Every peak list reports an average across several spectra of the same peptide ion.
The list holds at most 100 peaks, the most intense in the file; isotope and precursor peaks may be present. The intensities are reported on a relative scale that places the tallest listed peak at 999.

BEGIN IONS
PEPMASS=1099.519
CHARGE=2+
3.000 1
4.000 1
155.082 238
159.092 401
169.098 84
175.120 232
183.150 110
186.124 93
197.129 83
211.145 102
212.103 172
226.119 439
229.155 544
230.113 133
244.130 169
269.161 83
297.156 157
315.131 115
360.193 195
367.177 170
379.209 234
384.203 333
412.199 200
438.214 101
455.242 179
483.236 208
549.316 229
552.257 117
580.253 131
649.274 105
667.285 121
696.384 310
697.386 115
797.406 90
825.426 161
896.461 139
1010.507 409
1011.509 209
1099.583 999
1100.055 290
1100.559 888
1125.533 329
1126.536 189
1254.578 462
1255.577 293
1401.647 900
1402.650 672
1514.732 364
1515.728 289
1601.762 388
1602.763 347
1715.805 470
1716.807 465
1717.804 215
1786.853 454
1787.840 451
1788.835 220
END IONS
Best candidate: GPAWANSLFEDNAEFGLGFR, very high, 99%
Mods: none | Elemental formula: C101H140N26O30 | Calculated mass: 2197.0229 Da | Explained intensity: 70% | Residues whose order the peaks leave open: G1-P2, G16-L17, G18-F19
Ion assignments: y12 1401.647, y12 isotope 1402.650, y15 1715.805, y15 isotope 1716.807, y11 1254.578, y16 1786.853, y16 isotope 1787.840, b3 226.119, y9 1010.507, immonium W 159.092, y14 1601.762, y13 1514.732, y14 isotope 1602.763, a4 384.203, y10 1125.533, y6 696.384, y11 isotope 1255.577, y13 isotope 1515.728, b2 155.082, y3 379.209, y1 175.120, y5 549.316, y16 2nd isotope 1788.835, y15 2nd isotope 1717.804, y9 isotope 1011.509, b5 483.236, b4 412.199, y10 isotope 1126.536, a5 455.242, y7 825.426, y8 896.461, b6-NH3 580.253, b7-NH3 667.285, y6 isotope 697.386, int. NAE 315.131, int. PA 169.098

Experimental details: The material is from Escherichia coli. Method used for fragmentation: HCD.